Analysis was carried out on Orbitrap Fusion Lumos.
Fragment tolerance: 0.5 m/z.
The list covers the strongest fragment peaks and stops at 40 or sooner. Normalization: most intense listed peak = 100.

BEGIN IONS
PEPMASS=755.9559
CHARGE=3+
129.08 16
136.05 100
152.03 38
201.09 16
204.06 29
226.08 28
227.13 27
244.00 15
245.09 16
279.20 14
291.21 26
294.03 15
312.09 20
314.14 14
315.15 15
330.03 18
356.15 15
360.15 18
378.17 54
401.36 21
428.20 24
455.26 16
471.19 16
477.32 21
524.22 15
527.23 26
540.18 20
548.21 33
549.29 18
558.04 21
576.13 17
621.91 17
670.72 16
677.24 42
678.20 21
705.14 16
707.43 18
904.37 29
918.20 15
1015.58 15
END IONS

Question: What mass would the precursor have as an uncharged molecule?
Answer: With 1.00728 as the proton mass, (m/z − 1.00728) × 3 = 2264.846 Da.

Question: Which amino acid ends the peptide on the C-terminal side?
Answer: Lysine (K)

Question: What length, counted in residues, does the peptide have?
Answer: Length: 20 residues.

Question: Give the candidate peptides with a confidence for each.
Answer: FDS[+79.9663]DEEDEDAENLEAVSSGK - 99%

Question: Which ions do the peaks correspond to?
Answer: 378.17 [y4], 677.24 [y7], 548.21 [y6], 904.37 [y9], 204.06 [y2], 291.21 [y3], 678.20 [y7 iso1], 477.32 [y5], 360.15 [y4-H2O], 576.13 [b5-H3PO4], 129.08 [y1-H2O], 705.14 [b6-H3PO4], 245.09 [b2-H2O], 524.22 [b8++], 918.20 [b7]

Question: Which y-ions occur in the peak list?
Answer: y2, y3, y4, y5, y6, y7 and y9.

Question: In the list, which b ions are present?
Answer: b7 and b8.